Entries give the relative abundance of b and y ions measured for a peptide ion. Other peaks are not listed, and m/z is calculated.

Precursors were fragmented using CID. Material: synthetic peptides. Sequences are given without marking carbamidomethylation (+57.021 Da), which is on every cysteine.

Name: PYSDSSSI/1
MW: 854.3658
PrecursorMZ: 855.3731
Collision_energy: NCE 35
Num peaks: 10
261.123 6 b2
348.155 29 b3
393.198 6 y4
463.182 100 b4
508.225 5 y5
550.214 56 b5
595.257 34 y6
637.246 30 b6
724.278 42 b7
758.320 12 y7

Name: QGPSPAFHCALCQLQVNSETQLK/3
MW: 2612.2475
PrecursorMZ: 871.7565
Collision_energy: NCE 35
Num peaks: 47
260.197 3 y2
353.193 7 y6^2+
370.172 5 b4
388.255 3 y3
489.303 19 y4
491.714 1 b9^2+
523.777 4 y9^2+
527.232 1 b10^2+
538.262 2 b6
580.320 6 y10^2+
583.774 9 b11^2+
618.346 12 y5
644.349 4 y11^2+
663.790 12 b12^2+
685.330 4 b7
705.378 33 y6
724.364 20 y12^2+
727.819 16 b13^2+
780.906 7 y13^2+
784.361 48 b14^2+
816.425 2 y14^2+
819.421 100 y7
822.389 7 b8
848.390 58 b15^2+
896.440 7 y15^2+
897.924 41 b16^2+
918.489 92 y8
954.946 18 b17^2+
964.969 23 y16^2+
982.420 2 b9
1038.504 13 y17^2+
1046.548 92 y9
1062.983 10 b19^2+
1113.507 15 b20^2+
1122.549 33 y19^2+
1159.632 39 y10
1166.541 12 b11
1177.536 13 b21^2+
1214.591 26 y21^2+
1234.078 12 b22^2+
1243.102 7 y22^2+
1287.690 14 y11
1326.572 4 b12
1447.721 9 y12
1454.630 2 b13
1560.805 2 y13
1567.714 2 b14

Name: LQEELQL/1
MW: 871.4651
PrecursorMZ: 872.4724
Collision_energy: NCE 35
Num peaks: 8
371.193 7 b3
373.245 3 y3
500.235 24 b4
502.287 5 y4
613.319 63 b5
631.330 10 y5
741.378 100 b6
759.388 5 y6

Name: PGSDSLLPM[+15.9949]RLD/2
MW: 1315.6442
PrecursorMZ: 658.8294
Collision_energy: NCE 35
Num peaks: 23
242.114 5 b3
357.140 44 b4
403.230 5 y3
444.173 6 b5
480.763 1 y8^2+
535.769 12 b10^2+
538.276 2 y9^2+
550.265 3 y4
557.257 12 b6
581.792 2 y10^2+
592.311 60 b11^2+
610.303 2 y11^2+
647.318 100 y5
670.341 27 b7
760.402 38 y6
767.393 2 b8
873.486 12 y7
914.429 5 b9
960.518 28 y8
1070.530 2 b10
1075.545 4 y9
1162.577 4 y10
1219.599 5 y11

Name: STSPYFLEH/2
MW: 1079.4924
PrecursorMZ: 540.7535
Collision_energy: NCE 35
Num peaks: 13
189.087 17 b2
276.119 4 b3
285.119 2 y2
398.203 6 y3
403.198 17 y6^2+
446.714 100 y7^2+
497.237 2 y8^2+
545.272 2 y4
683.304 2 b6
708.335 4 y5
796.388 2 b7
805.388 74 y6
892.420 72 y7

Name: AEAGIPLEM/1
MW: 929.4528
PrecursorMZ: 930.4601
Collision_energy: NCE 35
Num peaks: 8
279.101 1 y2
442.230 4 b5
489.238 100 y4
539.282 2 b6
652.366 9 b7
659.343 2 y6
730.380 7 y7
781.409 33 b8

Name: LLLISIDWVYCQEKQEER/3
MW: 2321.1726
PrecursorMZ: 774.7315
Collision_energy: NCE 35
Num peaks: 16
227.175 4 b2
340.259 7 b3
409.704 2 y6^2+
453.344 3 b4
540.376 2 b5
553.748 2 y8^2+
635.280 6 y9^2+
653.460 1 b6
684.814 3 y10^2+
835.367 18 y12^2+
891.909 18 y13^2+
935.425 81 y14^2+
991.967 56 y15^2+
1048.510 100 y16^2+
1105.052 4 y17^2+
1106.490 1 y8

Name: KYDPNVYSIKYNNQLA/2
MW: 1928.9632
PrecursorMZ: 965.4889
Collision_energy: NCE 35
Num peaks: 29
407.193 47 b3
445.241 3 y4
482.267 3 y8^2+
484.230 1 b8^2+
504.245 3 b4
607.314 7 y10^2+
618.288 5 b5
656.848 3 y11^2+
686.351 1 b11^2+
717.357 38 b6
722.347 14 y6
743.372 10 b12^2+
762.396 8 y13^2+
800.394 8 b13^2+
850.442 51 y7
864.423 12 b14^2+
880.420 32 b7
901.441 12 y15^2+
920.965 96 b15^2+
1050.558 27 y9
1080.536 40 b9
1208.631 22 b10
1213.621 29 y10
1312.690 7 y11
1371.694 10 b11
1426.733 3 y12
1485.737 3 b12
1523.785 100 y13
1638.812 7 y14

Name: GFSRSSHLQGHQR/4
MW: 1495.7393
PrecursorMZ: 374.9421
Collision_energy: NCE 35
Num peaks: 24
175.119 7 y1
205.097 3 b2
220.622 2 y3^2+
292.129 7 b3
303.178 9 y2
313.162 3 y5^2+
369.704 6 y6^2+
380.180 1 b7^2+
398.864 5 b11^3+
402.546 1 y10^3+
431.557 100 y11^3+
436.722 1 b8^2+
438.233 2 y7^2+
440.236 1 y3
441.550 1 b12^3+
480.580 6 y12^3+
481.749 2 y8^2+
497.258 6 y4
500.752 1 b9^2+
525.265 1 y9^2+
529.262 2 b10^2+
597.792 1 b11^2+
622.294 1 b6
625.316 3 y5

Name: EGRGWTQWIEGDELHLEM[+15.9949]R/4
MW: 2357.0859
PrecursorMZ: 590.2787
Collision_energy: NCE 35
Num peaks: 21
272.146 1 y6^3+
344.164 1 b6^2+
400.194 3 b4
408.193 11 b7^2+
453.219 12 y11^3+
472.237 2 y7^2+
501.233 25 b8^2+
515.245 32 y12^3+
529.750 3 y8^2+
557.775 52 b9^2+
558.261 18 y9^2+
564.281 2 y4
622.782 100 y10^2+
650.807 3 b11^2+
679.324 58 y11^2+
687.321 2 b6
701.340 1 y5
772.364 59 y12^2+
815.379 11 b7
836.393 2 y13^2+
1001.459 4 b8

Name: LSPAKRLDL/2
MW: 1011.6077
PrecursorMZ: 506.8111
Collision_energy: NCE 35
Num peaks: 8
201.123 2 b2
406.753 100 y7^2+
441.264 19 b8^2+
450.269 22 y8^2+
516.314 1 y4
644.409 2 y5
715.446 2 y6
812.499 9 y7

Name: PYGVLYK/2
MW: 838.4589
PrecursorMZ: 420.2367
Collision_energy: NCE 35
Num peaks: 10
147.113 4 y1
261.123 16 b2
261.668 2 y4^2+
310.176 8 y2
318.145 5 b3
522.329 3 y4
530.297 8 b5
579.350 100 y5
693.361 9 b6
742.413 46 y6

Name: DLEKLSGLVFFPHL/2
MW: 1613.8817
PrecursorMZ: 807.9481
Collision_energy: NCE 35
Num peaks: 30
229.118 1 b2
269.161 23 y2
358.161 9 b3
366.214 71 y3
478.277 1 b9^2+
486.256 13 b4
513.282 34 y4
551.811 2 b10^2+
599.340 40 b5
625.345 1 b11^2+
629.371 21 y11^2+
660.350 56 y5
673.871 2 b12^2+
686.372 27 b6
693.893 17 y12^2+
742.401 61 b13^2+
743.393 9 b7
750.435 27 y13^2+
759.419 54 y6
856.477 30 b8
872.503 13 y7
929.524 48 y8
955.546 45 b9
1016.556 100 y9
1102.614 56 b10
1129.641 57 y10
1249.683 70 b11
1257.735 8 y11
1346.735 5 b12
1386.778 2 y12

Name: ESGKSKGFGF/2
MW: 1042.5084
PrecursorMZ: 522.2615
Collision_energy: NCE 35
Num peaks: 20
166.086 7 y1
217.082 2 b2
223.108 22 y2
370.176 5 y3
385.713 6 y7^2+
402.198 16 b4
411.211 1 b8^2+
414.224 40 y8^2+
427.198 5 y4
439.722 22 b9^2+
457.740 100 y9^2+
489.230 12 b5
555.293 8 y5
617.325 5 b6
642.325 64 y6
674.347 2 b7
770.420 5 y7
821.415 6 b8
827.441 19 y8
878.437 5 b9